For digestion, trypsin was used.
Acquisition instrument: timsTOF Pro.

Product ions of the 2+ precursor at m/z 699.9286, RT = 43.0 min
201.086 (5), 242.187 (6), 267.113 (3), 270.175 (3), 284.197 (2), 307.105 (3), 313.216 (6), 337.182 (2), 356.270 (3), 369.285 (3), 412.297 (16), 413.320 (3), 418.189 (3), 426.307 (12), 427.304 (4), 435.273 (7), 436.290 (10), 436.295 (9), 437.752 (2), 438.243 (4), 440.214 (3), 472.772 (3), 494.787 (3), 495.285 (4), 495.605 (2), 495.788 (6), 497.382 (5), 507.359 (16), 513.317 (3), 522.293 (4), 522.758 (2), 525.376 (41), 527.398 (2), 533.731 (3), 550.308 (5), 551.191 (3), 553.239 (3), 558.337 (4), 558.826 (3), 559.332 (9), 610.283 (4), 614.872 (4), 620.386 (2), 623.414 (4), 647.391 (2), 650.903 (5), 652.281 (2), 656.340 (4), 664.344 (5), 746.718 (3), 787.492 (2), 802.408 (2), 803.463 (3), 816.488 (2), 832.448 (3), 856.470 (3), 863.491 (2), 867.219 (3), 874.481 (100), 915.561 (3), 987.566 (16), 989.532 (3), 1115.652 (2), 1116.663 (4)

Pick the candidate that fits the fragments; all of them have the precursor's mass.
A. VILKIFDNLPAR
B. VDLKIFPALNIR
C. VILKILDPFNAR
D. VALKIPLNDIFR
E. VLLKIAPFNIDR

VALKIPLNDIFR, candidate D. Series b and y, matched ions: 0 for A, 0 for B, 0 for C, 11 for D and 1 for E.

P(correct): 0.99
Assigned peaks:
435.273 → y3+
550.308 → y4+
664.344 → y5+
874.481 → y7+
987.566 → y8+
1115.652 → y9+
558.337 → y9++
614.872 → y10++
284.197 → b3+
412.297 → b4+
525.376 → b5+
856.470 → y7-H2O+
507.359 → b5-H2O+
497.382 → a5+
242.187 → int. LK
426.307 → int. ALKI
440.214 → int. PLND